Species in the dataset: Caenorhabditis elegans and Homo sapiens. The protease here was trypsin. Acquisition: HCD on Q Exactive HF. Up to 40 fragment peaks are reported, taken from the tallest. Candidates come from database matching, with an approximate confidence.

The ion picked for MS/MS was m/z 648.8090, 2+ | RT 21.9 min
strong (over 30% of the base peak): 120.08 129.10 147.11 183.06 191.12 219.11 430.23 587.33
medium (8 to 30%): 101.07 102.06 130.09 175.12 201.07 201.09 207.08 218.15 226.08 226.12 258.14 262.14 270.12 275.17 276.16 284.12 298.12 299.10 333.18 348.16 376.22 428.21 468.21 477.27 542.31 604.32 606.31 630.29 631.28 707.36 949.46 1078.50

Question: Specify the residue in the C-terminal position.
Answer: That is lysine (K).

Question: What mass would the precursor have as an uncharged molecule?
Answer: 1295.603 Da, where the mass equals 2 times (m/z − 1.00728).

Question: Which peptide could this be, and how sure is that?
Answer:
1. FAENQTETTQK	0.99

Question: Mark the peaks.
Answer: y1+ at 147.11; y2+ at 275.17; y3+ at 376.22; y4+ at 477.27; y5+ at 606.31; y6+ at 707.36; y8+ at 949.46; y9+ at 1078.50; b2+ at 219.11; b3+ at 348.16; y1-H2O+ at 129.10; y1-NH3+ at 130.09; y2-NH3+ at 258.14; a2+ at 191.12; int(AE) at 201.09; imm(Q) at 101.07; imm(E) at 102.06; imm(F) at 120.08

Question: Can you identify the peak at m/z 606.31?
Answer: m/z 606.31 represents y5+, namely the last 5 residues (ETTQK), charge 1+.

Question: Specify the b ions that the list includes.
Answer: b2 and b3.

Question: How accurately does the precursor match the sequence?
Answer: Computed m/z 648.8070, giving +3.2 ppm error.